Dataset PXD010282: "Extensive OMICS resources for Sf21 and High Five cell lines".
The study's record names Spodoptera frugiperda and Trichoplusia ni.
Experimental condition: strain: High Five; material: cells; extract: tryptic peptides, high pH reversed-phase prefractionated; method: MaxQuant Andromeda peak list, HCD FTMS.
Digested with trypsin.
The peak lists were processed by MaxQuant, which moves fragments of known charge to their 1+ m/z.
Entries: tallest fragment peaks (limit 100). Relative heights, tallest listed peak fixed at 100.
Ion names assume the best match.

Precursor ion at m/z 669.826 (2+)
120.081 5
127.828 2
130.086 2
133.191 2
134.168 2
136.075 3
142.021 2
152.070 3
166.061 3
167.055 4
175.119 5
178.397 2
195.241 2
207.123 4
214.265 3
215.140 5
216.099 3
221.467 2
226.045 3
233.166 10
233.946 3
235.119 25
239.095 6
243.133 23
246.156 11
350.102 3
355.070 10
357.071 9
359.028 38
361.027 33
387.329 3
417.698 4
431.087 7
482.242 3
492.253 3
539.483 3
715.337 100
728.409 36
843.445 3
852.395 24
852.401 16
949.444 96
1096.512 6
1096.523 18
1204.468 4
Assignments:
ion	m/z
y1 +R	175.119
y2 +A	246.156
y6	715.337
y7 +H	852.395
y8 +P	949.444
y9 +F	1096.512
b2 +IE	243.133
y7-H2O 2+	417.698
a2	215.140
int(PH-CO)	207.123
int(PH)	235.119
immonium F	120.081
ID: IEFPHPNEEAR
Confidence in the match: very strong
Modified residues: none
Elemental formula: C59H87N17O19
Share of listed intensity explained: 56%
Order not shown by the fragments: I1-E2, P6-E9